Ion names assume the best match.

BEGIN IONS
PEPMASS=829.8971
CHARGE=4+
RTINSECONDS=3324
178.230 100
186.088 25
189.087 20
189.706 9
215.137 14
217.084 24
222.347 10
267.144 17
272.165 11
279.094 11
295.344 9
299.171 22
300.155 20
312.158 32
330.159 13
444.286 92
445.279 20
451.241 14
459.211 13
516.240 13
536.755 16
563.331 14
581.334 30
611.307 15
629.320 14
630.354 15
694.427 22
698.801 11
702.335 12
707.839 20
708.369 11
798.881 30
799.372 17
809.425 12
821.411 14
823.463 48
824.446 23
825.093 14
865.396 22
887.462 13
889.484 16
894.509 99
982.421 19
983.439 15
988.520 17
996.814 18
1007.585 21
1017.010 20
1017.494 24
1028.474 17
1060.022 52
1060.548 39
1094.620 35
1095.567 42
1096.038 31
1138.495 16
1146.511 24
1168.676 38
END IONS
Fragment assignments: 444.286 (y4), 581.334 (y5 +H), 694.427 (y6 +L), 823.463 (y7 +E), 894.509 (y8 +A), 1007.585 (y9 +I), 1094.620 (y10 +S), 451.241 (y13 3+ +GAE), 217.084 (b2 +DT), 459.211 (b4 +IE), 516.240 (b5 +G), 629.320 (b6 +L), 865.396 (b8 +VD[+21.9819]), 1028.474 (b9 +Y), 983.439 (b17 2+), 563.331 (y5-H2O), 312.158 (b3-H2O), 611.307 (b6-H2O), 1146.511 (b21-H2O 2+), 189.087 (a2), 300.155 (internal-IEG)
Best match: DTIEGLVDYMKDPTSYDGAESIAELHPSIK plus a sodium ion in place of a proton (+21.982 Da), site not determined (0.40)
Precursor neutral mass: 3315.559 Da

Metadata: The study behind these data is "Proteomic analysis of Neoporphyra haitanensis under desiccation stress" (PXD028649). The sample analysed here came from Pyropia haitanensis. Experimental condition: material: thalli; treatment: hydrated (control). The proteins were cleaved with trypsin. MS2 spectra: HCD, acquired on Orbitrap Fusion Lumos.